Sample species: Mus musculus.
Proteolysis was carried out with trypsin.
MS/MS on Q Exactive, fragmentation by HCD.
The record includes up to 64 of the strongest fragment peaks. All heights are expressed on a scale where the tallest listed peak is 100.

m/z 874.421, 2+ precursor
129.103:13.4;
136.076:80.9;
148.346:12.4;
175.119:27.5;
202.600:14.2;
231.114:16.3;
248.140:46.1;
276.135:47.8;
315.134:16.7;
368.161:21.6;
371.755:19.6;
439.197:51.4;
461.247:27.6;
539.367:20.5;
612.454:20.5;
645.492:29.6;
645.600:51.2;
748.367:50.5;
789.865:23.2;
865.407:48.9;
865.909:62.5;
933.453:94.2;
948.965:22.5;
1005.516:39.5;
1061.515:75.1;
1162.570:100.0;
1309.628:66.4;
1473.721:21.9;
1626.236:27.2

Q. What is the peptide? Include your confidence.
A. QFYFTQGGNLMSQAR (confidence 0.99)

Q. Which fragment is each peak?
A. [(175.119, "y1"), (461.247, "y4"), (933.453, "y9"), (1061.515, "y10"), (1162.570, "y11"), (1309.628, "y12"), (276.135, "b2"), (439.197, "b3"), (248.140, "a2"), (865.407, "precursor-H2O^2"), (865.909, "precursor-NH3^2"), (136.076, "Imm-Y")]

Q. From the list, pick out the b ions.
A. b2 and b3.

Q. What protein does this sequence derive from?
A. DCC-interacting protein 13-alpha (Appl1, Q8K3H0), residues 300 to 314.

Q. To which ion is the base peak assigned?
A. Peak at m/z 1162.570, assigned y11: the last 11 residues (TQGGNLMSQAR), charge 1+.